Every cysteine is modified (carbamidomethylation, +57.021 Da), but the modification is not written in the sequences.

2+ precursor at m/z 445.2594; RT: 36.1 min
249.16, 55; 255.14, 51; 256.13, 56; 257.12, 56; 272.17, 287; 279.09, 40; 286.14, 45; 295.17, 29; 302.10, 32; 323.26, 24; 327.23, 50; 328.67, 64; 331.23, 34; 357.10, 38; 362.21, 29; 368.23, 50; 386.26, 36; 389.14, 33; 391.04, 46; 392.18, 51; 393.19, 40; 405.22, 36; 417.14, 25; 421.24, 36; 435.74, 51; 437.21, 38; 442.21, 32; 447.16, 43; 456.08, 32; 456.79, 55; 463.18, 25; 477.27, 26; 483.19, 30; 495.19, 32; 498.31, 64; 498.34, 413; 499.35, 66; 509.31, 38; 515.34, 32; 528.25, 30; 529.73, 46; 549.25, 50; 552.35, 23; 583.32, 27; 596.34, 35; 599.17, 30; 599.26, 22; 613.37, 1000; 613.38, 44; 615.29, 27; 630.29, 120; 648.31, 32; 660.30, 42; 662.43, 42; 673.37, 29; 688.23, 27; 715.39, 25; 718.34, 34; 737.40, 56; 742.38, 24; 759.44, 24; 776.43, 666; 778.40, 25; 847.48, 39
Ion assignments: y2 +PR = 272.17; y4 +LL = 498.34; y5 +D = 613.37; y6 +Y = 776.43; b3 +IYD = 392.18; y2-NH3 = 255.14; y3-NH3 = 368.23; y5-NH3 = 596.34; a2 = 249.16; internal YD = 279.09
Peptide: IYDLLPR [near certain, 99%]
Modified residues: none | Monoisotopic mass: 888.5069 Da | Precursor mass error: -3.0 ppm | Matched intensity: 56% | Cleavages seen: 4 of 6 | Protein match: Pseudouridine synthase (CCNA_01915, A0A0H3C9F0) | Residues: 91-97 | Order taken from the database: P6-R7

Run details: Sample organism: Caulobacter vibrioides NA1000. Experimental condition: strain: NA1000; material: whole cells. Cleavage enzyme: trypsin. Mass spectrometer used: timsTOF Pro.